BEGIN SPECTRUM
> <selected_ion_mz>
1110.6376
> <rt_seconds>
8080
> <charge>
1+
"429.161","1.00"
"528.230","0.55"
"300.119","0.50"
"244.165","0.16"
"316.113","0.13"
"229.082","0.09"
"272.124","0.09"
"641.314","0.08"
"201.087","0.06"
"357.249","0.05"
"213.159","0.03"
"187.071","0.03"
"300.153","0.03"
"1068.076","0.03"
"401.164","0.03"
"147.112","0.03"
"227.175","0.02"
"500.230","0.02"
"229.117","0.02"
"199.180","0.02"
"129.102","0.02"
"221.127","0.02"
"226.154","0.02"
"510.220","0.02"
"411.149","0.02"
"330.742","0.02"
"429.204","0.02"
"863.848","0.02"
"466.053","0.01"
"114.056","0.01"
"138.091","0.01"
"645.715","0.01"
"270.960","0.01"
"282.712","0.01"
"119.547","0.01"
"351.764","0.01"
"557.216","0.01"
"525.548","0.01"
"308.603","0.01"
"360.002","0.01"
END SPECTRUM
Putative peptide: (ac)-ADAEVIILPK
Match confidence: high
Molecular formula: C51H87N11O16; Mass error: -2.6 ppm; Explained intensity: 92%; Cleavages seen: 9 of 9; Protein: H/ACA ribonucleoprotein complex subunit DKC1 (DKC1, O60832); Protein positions: 2-11; Neutral mass: 1109.630 Da
What each peak is: 114.056 b1, 129.102 y1-H2O, 147.112 y1, 187.071 internal-DA, 199.180 internal-II-CO, 201.087 a2, 213.159 internal-VI, 226.154 y2-H2O, 227.175 internal-II, 229.082 b2, 229.117 internal-EV, 244.165 y2, 272.124 a3, 300.119 b3, 300.153 internal-AEV, 316.113 internal-DAE, 357.249 y3, 401.164 a4, 429.161 b4, 510.220 b5-H2O, 528.230 b5, 641.314 b6

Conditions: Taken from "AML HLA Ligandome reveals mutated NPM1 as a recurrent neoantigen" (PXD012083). The sample was prepared from Homo sapiens. Measurement was carried out with no protease digestion. Fragmentation technique: HCD.